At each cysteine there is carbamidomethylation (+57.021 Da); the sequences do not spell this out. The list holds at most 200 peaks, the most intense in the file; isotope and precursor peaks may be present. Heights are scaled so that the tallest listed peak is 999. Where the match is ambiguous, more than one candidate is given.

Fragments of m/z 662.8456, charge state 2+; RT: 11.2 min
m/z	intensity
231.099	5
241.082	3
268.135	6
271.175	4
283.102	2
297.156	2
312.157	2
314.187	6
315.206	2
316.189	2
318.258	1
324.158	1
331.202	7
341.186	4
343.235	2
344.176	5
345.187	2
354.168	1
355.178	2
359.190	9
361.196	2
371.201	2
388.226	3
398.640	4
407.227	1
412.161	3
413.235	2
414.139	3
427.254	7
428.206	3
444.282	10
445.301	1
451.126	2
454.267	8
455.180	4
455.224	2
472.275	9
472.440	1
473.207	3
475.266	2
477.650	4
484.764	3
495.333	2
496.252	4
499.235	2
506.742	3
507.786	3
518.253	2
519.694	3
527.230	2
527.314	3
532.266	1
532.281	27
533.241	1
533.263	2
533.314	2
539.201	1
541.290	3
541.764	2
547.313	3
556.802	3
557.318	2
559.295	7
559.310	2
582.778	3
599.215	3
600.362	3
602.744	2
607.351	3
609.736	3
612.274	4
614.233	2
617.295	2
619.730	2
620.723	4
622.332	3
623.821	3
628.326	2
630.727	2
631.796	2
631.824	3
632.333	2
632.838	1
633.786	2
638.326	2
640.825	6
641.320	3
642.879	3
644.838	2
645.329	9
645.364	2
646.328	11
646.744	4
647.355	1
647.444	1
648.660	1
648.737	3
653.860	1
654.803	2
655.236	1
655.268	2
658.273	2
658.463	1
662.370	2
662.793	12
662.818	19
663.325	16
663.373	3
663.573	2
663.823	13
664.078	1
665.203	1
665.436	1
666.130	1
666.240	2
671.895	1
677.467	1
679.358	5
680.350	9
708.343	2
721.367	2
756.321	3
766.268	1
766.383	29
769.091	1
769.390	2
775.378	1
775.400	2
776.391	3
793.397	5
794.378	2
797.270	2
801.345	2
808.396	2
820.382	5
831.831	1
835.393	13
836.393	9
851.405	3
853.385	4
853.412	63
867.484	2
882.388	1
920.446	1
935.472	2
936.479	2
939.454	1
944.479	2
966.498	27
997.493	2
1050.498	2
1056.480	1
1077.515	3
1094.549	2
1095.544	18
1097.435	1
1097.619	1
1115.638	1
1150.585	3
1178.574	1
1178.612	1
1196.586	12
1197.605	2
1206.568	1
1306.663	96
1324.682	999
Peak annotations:
359.190,b3
371.201,y3-NH3
388.226,y3
444.282,a4
454.267,b4-H2O
472.275,b4
532.281,y5
541.290,b5-H2O
559.310,b5
628.326,b6-H2O
766.383,y7
775.400,b7-H2O
853.412,y8
966.498,y9
1095.544,y10
1178.574,y11-H2O
1196.586,y11
1324.682,p
Sequence: KTEISSFGSVNR
Conf.: 99%
Elemental formula: C56H93N17O20; Calculated monoisotopic mass: 1323.6783 Da; Precursor mass error: -1.2 ppm; Matched intensity: 69%; Cleavages seen: 7 of 11; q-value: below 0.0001; Source protein: DNA topoisomerase (ATP-hydrolyzing) (Amuc_0128, B2ULS8); Residues: 449-460; Residues the ladder does not order: S6-F7, G8-S9, V10-R12

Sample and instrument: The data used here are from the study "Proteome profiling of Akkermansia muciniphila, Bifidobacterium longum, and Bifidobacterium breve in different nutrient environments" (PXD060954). The sample under study is from Akkermansia muciniphila ATCC BAA-835. Sample conditions: strain: ATCC BAA-835; treatment: monoculture; medium: BHI base medium; material: cell pellet; time: 24 h. Digestion enzyme: trypsin. Note that the instrument was timsTOF Pro.